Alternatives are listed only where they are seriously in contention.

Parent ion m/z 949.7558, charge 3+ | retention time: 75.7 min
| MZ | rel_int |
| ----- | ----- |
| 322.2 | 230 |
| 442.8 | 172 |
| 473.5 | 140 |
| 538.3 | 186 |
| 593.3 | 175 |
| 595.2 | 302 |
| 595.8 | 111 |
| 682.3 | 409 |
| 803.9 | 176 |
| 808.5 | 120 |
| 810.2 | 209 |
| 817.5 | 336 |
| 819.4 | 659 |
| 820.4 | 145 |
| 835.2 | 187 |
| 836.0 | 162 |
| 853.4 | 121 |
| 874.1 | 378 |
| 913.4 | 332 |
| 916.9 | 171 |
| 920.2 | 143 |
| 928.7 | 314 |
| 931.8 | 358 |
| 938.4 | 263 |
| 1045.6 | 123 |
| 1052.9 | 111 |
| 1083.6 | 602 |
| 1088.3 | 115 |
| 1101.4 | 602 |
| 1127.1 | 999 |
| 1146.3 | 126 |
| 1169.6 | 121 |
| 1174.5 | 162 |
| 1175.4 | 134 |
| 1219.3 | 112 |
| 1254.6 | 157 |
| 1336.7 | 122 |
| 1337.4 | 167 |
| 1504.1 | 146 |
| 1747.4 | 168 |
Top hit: (tmt)-M(ox)ESPEPEESQDEIYQQSGSEFR - 99%
Chemical formula: C116[13C]4H180N29[15N]O48S; Theoretical neutral mass: 2846.2392 Da; Mass error: +2.3 ppm; Share of listed intensity explained: 63%; Bonds covered: 12 of 21; Protein: Membrane-associated phosphatidylinositol transfer protein 2 (Pitpnm2, Q6ZPQ6); Organism: Mus musculus; Order not shown by the fragments: M1-S3, P4-E5, P6-E7, S9-E12, S19-E20
Fragment annotation: {"y2": 322.2, "y4": 538.3, "y5": 595.2, "y6": 682.3, "y8": 938.4, "y9": 1101.4, "b3": 593.3, "b5": 819.4, "b7": 1045.6, "b8": 1174.5, "b12^2": 817.5, "b13^2": 874.1, "b16^2": 1083.6, "b17^2": 1127.1, "b21^2": 1337.4, "b12-H2O^2": 808.5, "b20-H2O^2": 1254.6, "b5+i": 820.4, "b8+i": 1175.4}

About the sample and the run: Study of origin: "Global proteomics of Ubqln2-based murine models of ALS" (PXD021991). The study covers Homo sapiens and Mus musculus. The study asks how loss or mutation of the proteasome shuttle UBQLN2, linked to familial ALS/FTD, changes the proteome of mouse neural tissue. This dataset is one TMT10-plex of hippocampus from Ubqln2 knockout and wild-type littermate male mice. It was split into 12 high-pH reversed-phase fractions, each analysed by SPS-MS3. The sample: material: hippocampus; tmt channels: Ubqln2 knockout and wild type littermates mixed; method: TMT10-plex SPS-MS3, Orbitrap Fusion; fraction: 4. The peptides result from digestion with trypsin. These are CID spectra. MS2 resolution: low (0.5 m/z tolerance).